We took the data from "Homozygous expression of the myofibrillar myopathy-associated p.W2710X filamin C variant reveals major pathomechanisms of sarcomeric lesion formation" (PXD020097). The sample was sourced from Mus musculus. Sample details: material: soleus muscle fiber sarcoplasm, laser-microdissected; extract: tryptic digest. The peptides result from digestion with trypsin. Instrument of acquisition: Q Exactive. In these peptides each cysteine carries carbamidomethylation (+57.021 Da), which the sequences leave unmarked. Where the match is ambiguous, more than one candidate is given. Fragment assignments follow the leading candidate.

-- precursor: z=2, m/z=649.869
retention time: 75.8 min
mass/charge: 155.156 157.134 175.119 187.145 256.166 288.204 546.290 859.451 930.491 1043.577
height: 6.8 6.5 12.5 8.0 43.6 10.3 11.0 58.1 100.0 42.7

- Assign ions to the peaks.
  m/z 175.119: y(1)
m/z 288.204: y(2)
m/z 546.290: y(4)
m/z 859.451: y(7)
m/z 930.491: y(8)
m/z 1043.577: y(9)
m/z 256.166: b(3)

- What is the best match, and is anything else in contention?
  {"AALLAAELEELR": "99%"}

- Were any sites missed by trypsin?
  None present.

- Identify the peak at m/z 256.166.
  The peak at m/z 256.166 is assigned to b(3), which represents the first 3 residues (AAL), charge 1+.